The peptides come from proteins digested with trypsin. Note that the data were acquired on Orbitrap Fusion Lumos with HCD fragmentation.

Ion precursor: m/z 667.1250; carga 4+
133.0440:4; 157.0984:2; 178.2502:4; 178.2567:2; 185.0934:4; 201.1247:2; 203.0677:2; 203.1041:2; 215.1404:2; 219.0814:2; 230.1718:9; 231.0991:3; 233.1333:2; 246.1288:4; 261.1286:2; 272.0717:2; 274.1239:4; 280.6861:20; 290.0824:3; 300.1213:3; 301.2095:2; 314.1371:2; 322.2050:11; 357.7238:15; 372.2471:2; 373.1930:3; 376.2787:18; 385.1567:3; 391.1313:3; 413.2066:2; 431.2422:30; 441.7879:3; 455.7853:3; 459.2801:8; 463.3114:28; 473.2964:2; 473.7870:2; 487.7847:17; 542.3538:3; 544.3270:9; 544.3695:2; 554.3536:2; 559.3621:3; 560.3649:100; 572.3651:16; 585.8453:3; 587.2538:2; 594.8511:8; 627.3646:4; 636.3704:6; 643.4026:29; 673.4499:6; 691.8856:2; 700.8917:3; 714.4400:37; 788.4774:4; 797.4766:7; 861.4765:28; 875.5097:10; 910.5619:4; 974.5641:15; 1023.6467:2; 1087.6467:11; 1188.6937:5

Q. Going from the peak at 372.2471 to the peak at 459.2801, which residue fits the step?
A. The spacing of 87.0330 matches serine (S), whose residue mass is 87.0320.

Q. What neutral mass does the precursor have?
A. Neutral mass: 2664.471 Da; formula: (m/z − 1.00728) × 4.

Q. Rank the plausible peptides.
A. (tmt)-AASIAAM(ox)LLTTEC(cam)LVSDIPSK(tmt), probability 0.95

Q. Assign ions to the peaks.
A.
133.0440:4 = C(cam) immonium; 157.0984:2 = internal PS-CO; 178.2502:4 = unassigned; 178.2567:2 = unassigned; 185.0934:4 = internal PS; 201.1247:2 = internal SI; 203.0677:2 = internal SD; 203.1041:2 = internal TT; 215.1404:2 = internal LT; 219.0814:2 = internal AM(ox); 230.1718:9 = cleaved tag; 231.0991:3 = internal TE; 233.1333:2 = internal M(ox)L-CO; 246.1288:4 = internal C(cam)L-CO; 261.1286:2 = internal M(ox)L; 272.0717:2 = internal EC(cam)-H2O; 274.1239:4 = internal C(cam)L; 280.6861:20 = y_3++; 290.0824:3 = internal EC(cam); 300.1213:3 = unassigned; 301.2095:2 = b_1+; 314.1371:2 = unassigned; 322.2050:11 = unassigned; 357.7238:15 = unassigned; 372.2471:2 = b_2+; 373.1930:3 = internal C(cam)LV; 376.2787:18 = y_1+; 385.1567:3 = unassigned; 391.1313:3 = internal TEC(cam); 413.2066:2 = internal SDIP; 431.2422:30 = unassigned; 441.7879:3 = unassigned; 455.7853:3 = unassigned; 459.2801:8 = b_3+; 463.3114:28 = y_2+; 473.2964:2 = unassigned; 473.7870:2 = unassigned; 487.7847:17 = unassigned; 542.3538:3 = y_3-H2O+; 544.3270:9 = unassigned; 544.3695:2 = a_4+; 554.3536:2 = b_4-H2O+; 559.3621:3 = unassigned; 560.3649:100 = y_3+; 572.3651:16 = b_4+; 585.8453:3 = unassigned; 587.2538:2 = unassigned; 594.8511:8 = unassigned; 627.3646:4 = unassigned; 636.3704:6 = unassigned; 643.4026:29 = b_5+; 673.4499:6 = y_4+; 691.8856:2 = unassigned; 700.8917:3 = unassigned; 714.4400:37 = b_6+; 788.4774:4 = y_5+; 797.4766:7 = b_7-CH4SO+; 861.4765:28 = b_7+; 875.5097:10 = y_6+; 910.5619:4 = b_8-CH4SO+; 974.5641:15 = b_8+; 1023.6467:2 = b_9-CH4SO+; 1087.6467:11 = b_9+; 1188.6937:5 = b_10+

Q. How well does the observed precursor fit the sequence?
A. The calculated m/z comes out at 667.1194, for an error of +8.4 ppm.

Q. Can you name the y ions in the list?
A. y1, y2, y3, y4, y5 and y6.